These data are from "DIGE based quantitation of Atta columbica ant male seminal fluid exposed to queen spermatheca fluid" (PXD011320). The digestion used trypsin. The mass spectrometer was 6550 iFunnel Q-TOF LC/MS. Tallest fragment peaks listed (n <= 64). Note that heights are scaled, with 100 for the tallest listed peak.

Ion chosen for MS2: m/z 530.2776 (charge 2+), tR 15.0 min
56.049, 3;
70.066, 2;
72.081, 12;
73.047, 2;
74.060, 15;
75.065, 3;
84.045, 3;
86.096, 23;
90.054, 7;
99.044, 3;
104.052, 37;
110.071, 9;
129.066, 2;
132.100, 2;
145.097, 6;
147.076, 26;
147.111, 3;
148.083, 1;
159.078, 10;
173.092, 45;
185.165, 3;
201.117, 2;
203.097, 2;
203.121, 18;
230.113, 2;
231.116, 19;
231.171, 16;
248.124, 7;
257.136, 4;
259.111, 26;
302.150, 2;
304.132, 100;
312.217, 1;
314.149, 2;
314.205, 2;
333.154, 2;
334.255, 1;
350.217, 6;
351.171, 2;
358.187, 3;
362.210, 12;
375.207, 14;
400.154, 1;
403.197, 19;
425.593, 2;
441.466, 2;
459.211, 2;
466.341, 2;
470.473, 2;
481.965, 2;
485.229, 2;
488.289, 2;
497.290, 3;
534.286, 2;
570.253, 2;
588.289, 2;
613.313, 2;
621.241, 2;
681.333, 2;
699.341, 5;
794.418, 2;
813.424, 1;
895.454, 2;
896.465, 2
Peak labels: immonium V = 72.081, immonium T = 74.060, immonium T 13C = 75.065, immonium L/I = 86.096, y1 = 90.054, immonium H = 110.071, y2-H2O = 129.066, y2 = 147.076, a2 = 185.165, y3-H2O = 230.113, y3 = 248.124, b3 = 350.217, b4 = 497.290, b6-H2O = 681.333, b6 = 699.341, b7-H2O = 794.418, b8-H2O = 895.454, b8-H2O 13C = 896.465
Ranking:
  VLHFDSITGA | 0.90
Molecular formula: C48H74N12O15; Mass error: +0.9 ppm; Bond coverage: 6 of 9; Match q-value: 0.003; Precursor neutral mass: 1058.541 Da